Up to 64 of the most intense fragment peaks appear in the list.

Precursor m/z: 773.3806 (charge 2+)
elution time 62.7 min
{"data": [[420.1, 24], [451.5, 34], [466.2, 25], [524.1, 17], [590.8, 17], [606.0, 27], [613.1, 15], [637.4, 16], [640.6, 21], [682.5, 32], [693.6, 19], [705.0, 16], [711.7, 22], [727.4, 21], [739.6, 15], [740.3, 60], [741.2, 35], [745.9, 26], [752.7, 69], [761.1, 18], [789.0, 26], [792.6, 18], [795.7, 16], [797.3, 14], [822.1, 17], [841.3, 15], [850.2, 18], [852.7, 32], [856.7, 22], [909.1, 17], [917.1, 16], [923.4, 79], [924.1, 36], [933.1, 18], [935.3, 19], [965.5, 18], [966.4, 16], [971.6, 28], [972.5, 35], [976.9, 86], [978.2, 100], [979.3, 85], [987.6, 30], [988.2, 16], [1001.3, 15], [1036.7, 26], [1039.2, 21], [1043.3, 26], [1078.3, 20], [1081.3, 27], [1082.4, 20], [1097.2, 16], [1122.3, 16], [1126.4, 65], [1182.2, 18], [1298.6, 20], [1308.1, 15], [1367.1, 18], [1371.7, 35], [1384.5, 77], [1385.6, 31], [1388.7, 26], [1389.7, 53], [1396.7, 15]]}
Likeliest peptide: [TMTpro]-DLC[Carbamidomethyl]EITGYDR 90%
Mods: a TMTpro tag on the N-terminus and carbamidomethylation on C3; Formula: C59[13C]7H105N15[15N]2O23S; Matched intensity: 8%; Bonds covered: 3 of 9; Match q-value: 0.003; Source protein: Glycine dehydrogenase (decarboxylating), mitochondrial (Gldc, Q91W43); Location: 606-615; Neutral mass: 1544.747 Da; Residues the ladder does not order: L2-I5, T6-D9
Ions assigned: y9 = 1126.4, b9 = 1371.7, b1 = 420.1, b5 = 935.3

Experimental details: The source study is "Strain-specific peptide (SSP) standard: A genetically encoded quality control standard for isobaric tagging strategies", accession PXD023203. The sample originates from Mus musculus. Recorded for this sample: material: liver; mixed channels: liver from 8 mouse strains (129S1/SvImJ, A/J, C57BL/6J, CAST/EiJ, NOD/ShiLtJ, NZO/HlLtJ, PWK/PhJ, WSB/EiJ). Peptides were generated by digestion with trypsin. The instrument was Orbitrap Eclipse, and the fragmentation method was CID. The fragment scans are low resolution (about ±0.5 m/z).